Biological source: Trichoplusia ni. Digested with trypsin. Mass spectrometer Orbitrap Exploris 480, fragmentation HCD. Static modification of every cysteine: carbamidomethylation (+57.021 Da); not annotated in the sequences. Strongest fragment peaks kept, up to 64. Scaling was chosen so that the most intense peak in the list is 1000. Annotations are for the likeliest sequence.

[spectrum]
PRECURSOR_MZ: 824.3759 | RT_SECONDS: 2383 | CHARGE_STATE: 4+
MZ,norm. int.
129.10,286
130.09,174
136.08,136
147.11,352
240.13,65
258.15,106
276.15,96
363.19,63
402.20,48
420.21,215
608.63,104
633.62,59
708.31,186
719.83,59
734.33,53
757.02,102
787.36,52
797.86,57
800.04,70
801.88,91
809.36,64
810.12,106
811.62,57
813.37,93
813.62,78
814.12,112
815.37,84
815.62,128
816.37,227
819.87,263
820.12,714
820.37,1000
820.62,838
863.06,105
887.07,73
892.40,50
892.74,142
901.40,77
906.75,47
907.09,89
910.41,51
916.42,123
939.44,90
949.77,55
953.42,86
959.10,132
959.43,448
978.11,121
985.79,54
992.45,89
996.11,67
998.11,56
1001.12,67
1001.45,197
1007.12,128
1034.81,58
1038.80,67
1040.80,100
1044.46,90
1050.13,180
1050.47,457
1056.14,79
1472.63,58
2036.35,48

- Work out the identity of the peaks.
  129.10 -> y(1)-H2O, 130.09 -> y(1)-NH3, 136.08 -> immonium Y, 147.11 -> y(1), 258.15 -> y(2)-H2O, 276.15 -> y(2), 363.19 -> y(3), 402.20 -> y(4)-H2O, 420.21 -> y(4), 633.62 -> b(15)+++, 708.31 -> b(5), 734.33 -> y(7), 757.02 -> b(18)+++, 800.04 -> b(19)+++, 819.87 -> p-H2O++++, 820.12 -> p-NH3++++, 820.37 -> p-NH3++++ M+1, 820.62 -> p-NH3++++ M+2, 863.06 -> y(22)+++, 892.40 -> b(21)+++, 892.74 -> b(21)+++ M+1, 901.40 -> y(23)+++, 959.10 -> b(23)+++, 978.11 -> b(24)+++, 1007.12 -> b(25)+++, 1044.46 -> y(26)+++, 1050.13 -> b(26)+++, 1050.47 -> b(26)+++ M+1, 1472.63 -> b(12)

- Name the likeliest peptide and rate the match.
  YCRLDGQTPHEDRNRQIEEYNAEGSEK (high, 99%)

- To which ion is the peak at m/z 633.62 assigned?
  At m/z 633.62: b(15)+++, corresponding to the first 15 residues (YCRLDGQTPHEDRNR), charge 3+.